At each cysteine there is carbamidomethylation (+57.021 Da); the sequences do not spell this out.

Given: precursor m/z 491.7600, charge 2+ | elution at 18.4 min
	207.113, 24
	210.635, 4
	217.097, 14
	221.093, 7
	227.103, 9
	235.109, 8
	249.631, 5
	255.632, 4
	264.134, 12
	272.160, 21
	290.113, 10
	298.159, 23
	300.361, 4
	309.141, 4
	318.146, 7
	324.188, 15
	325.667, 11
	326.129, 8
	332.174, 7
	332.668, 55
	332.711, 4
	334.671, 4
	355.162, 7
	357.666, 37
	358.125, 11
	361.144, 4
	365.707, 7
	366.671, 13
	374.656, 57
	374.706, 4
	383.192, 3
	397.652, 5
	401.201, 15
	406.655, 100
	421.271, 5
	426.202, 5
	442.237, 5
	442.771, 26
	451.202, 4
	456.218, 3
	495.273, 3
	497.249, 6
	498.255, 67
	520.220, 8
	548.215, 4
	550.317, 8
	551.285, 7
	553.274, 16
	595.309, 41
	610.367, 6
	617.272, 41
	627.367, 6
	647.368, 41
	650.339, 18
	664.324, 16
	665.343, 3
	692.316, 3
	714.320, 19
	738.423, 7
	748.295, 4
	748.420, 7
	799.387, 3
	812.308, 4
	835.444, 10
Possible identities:
- FSTPEQAAK[+4.0251] | high
Modifications: a SILAC label on K9
Formula: C43H63[2H]4N11O15
Error: -1.5 ppm
Matched intensity: 16%
Cleavages seen: 5 of 8
From protein: Heterogeneous nuclear ribonucleoprotein L (HNRNPL, P14866)
Peak labels: a(2) = 207.11 | b(2)-H2O = 217.10 | b(2) = 235.11 | b(3)-H2O = 318.15 | y(6)++ = 324.19 | y(7)-H2O++ = 365.71 | y(7)++ = 374.71 | y(4) = 421.27 | y(5) = 550.32 | y(6) = 647.37 | y(7) = 748.42 | y(8) = 835.44

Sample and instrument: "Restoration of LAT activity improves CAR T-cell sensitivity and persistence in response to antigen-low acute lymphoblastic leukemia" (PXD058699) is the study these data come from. Organism of origin: Homo sapiens. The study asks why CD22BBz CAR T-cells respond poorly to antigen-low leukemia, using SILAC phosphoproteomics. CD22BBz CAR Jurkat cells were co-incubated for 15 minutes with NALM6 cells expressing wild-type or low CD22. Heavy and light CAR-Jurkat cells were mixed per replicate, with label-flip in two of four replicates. The sample: strain: Jurkat (CD22BBz CAR clone) co-incubated with NALM6; material: cells; time: 15 min co-incubation; extract: phosphopeptides (TiO2 and Fe-NTA enrichment); fraction: high pH fraction 6. Digestion was done with trypsin. Instrument and fragmentation method: Q Exactive HF-X, HCD.